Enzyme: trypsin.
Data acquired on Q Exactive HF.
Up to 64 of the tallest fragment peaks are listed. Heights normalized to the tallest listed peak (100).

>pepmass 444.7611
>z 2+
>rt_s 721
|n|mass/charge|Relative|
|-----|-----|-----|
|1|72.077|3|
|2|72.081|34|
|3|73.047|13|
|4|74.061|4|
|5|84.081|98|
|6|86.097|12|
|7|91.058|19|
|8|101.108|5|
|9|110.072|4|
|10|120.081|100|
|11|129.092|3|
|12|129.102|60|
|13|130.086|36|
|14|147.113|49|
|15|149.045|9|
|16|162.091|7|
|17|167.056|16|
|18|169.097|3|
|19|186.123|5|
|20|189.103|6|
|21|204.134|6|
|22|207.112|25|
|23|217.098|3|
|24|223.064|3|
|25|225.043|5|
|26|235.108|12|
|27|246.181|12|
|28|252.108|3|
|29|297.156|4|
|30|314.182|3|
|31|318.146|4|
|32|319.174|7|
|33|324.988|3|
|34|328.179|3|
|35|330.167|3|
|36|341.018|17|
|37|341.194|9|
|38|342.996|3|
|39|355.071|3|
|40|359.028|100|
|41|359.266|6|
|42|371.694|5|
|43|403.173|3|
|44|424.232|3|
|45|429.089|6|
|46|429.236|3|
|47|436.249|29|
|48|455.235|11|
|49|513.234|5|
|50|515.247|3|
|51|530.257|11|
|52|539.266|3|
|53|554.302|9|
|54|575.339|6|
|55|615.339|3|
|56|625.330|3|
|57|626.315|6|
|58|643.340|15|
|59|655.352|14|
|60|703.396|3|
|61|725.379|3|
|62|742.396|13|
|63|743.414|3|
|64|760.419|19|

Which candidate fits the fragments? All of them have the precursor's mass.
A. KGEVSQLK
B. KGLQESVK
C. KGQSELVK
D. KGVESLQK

Choice C (KGQSELVK).

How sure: near certain, 99%
Peak labels:
84.081,K-NH3 immonium
129.102,y1-H2O
147.113,y1
130.086,y1-NH3
72.081,V immonium
436.249,p-NH3^2+
760.419,y7
643.340,b6
86.097,L/I immonium
246.181,y2
530.257,b5
626.315,b6-NH3
575.339,y5
359.266,y3
186.123,b2
513.234,b5-NH3
101.108,a1
297.156,b3-NH3
703.396,y6
625.330,b6-H2O
330.167,internal SEL
169.097,b2-NH3
725.379,b7-NH3
429.236,internal SELV
314.182,b3
Likely interfering peptide: FSTVNHGK, charge 2, m/z 445.23; its peaks: y2 204.134, b2 235.108, y3 341.194, y4 455.235, y5 554.302, y6 655.352